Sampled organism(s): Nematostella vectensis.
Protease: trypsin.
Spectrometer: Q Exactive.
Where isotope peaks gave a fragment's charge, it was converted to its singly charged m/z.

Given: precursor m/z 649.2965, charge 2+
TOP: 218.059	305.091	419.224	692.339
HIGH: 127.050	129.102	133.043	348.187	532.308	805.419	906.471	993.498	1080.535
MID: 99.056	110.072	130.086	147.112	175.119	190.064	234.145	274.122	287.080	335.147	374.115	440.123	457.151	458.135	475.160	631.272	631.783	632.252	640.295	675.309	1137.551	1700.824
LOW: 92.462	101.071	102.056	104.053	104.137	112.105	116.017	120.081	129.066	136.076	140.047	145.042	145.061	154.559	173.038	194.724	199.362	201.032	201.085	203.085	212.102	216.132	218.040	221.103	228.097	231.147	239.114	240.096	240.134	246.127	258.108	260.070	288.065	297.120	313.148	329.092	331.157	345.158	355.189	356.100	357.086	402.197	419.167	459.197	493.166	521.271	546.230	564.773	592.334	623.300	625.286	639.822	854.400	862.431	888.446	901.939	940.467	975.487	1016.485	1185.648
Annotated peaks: 147.112: y1; 234.145: y2; 348.187: y3; 419.224: y4; 532.308: y5; 692.339: y6; 805.419: y7; 906.471: y8; 993.498: y9; 1080.535: y10; 1137.551: y11; 218.059: b2; 305.091: b3; 493.166: b5; 129.102: y1-H2O; 130.086: y1-NH3; 216.132: y2-H2O; 331.157: y3-NH3; 402.197: y4-NH3; 675.309: y6-NH3; 975.487: y9-H2O; 287.080: b3-H2O; 374.115: b4-H2O; 475.160: b5-H2O; 133.043: a1; 190.064: a2; 640.295: p-H2O^2; 127.050: int. GS-H2O; 145.061: int. GS; 246.127: int. IC[Carbamidomethyl]-CO; 274.122: int. IC[Carbamidomethyl]; 345.158: int. C[Carbamidomethyl]IA
Proposed peptides: {"C[Carbamidomethyl]GSSTIC[Carbamidomethyl]IANSK": 0.99}
Modifications: carbamidomethylation on C1 and carbamidomethylation on C7; Formula: C50H88N16O20S2; Intensity explained: 73%; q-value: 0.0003; From protein: EGF-like domain-containing protein (NEMVEDRAFT_v1g96560, A7RXB8); Protein positions: 260-271